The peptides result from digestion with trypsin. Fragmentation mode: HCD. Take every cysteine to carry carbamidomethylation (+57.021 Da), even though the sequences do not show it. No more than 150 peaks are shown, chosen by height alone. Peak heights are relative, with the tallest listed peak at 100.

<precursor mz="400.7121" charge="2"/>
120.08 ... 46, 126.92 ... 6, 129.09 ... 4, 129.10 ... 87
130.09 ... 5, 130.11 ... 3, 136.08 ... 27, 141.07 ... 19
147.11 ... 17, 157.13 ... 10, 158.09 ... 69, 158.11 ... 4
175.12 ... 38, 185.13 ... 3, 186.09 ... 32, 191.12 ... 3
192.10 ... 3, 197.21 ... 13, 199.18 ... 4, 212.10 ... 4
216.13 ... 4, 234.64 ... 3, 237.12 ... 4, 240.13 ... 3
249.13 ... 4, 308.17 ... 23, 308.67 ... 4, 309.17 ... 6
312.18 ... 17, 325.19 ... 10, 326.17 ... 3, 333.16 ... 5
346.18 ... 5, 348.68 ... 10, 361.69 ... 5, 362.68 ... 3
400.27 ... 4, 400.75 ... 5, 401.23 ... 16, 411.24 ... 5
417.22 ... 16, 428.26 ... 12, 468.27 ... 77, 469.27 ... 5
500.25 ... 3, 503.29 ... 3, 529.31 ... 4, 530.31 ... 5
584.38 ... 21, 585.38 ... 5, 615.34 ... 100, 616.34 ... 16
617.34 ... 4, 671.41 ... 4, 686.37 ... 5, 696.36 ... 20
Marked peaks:
m/z 120.08: imm. F
m/z 158.09: a2
m/z 175.12: y1
m/z 186.09: b2
m/z 234.64: y4++
m/z 308.17: y5++
m/z 308.67: y5++ 13C
m/z 312.18: y2
m/z 333.16: b3
m/z 411.24: y3
m/z 468.27: y4
m/z 469.27: y4 13C
m/z 615.34: y5
m/z 616.34: y5 13C
m/z 686.37: y6
Suggested sequence: NAFGVHR (prob. 99%)
PTMs: none | Elemental formula: C35H53N13O9 | Mass error: +0.9 ppm | Intensity explained: 53% | Bonds covered: 6 of 6 | Precursor neutral mass: 799.410 Da